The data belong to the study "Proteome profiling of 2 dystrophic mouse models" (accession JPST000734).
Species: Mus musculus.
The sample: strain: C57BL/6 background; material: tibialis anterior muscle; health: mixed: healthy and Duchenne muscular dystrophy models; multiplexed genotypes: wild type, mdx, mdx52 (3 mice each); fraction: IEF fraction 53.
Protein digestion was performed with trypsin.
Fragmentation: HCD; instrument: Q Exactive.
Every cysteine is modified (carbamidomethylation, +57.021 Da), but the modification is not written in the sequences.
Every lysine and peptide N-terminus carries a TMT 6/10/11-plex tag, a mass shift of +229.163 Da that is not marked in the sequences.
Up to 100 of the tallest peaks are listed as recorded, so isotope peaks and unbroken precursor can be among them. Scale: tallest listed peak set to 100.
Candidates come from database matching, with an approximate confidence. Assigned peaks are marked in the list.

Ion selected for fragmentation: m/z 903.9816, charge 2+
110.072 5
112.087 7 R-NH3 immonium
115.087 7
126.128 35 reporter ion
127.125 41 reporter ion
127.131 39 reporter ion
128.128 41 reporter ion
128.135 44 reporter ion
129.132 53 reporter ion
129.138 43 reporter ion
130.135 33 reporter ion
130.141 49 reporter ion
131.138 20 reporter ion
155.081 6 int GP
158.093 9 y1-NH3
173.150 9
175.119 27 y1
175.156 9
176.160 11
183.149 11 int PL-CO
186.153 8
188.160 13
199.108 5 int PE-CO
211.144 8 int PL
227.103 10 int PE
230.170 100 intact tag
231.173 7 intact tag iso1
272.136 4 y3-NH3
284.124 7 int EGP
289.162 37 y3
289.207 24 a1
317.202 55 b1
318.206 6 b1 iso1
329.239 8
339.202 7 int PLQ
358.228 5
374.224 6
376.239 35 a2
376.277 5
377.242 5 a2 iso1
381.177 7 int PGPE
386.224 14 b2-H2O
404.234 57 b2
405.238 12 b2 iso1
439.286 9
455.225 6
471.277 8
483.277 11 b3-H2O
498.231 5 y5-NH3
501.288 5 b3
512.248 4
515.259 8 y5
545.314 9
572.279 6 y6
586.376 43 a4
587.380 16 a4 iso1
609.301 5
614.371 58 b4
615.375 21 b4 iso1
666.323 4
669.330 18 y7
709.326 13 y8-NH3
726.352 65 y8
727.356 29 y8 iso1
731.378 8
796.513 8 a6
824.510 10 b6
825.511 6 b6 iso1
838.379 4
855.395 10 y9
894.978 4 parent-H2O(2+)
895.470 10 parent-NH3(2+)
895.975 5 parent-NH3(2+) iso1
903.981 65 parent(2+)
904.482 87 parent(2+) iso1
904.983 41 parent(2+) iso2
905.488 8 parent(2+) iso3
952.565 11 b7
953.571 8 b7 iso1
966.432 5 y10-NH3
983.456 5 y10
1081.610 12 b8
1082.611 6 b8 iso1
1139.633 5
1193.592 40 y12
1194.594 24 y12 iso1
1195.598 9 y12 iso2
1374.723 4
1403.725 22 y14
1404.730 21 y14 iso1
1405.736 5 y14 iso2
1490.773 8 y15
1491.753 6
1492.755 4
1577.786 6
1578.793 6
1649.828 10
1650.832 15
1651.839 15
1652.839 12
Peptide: SSPLPLQEGPGPEGGR
Confidence: 99%
Lower-ranked matches: nothing close
Modified residues: only the fixed ones
Molecular formula: C75[13C]4H128N21[15N]O26
Monoisotopic mass: 1805.9475 Da
Precursor mass error: +0.7 ppm
Share of listed intensity explained: 88%
Bond coverage: 12 of 15
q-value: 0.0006
Species: Mus musculus
Precursor neutral mass: 1805.949 Da
Order taken from the database: P5-L6, P12-E13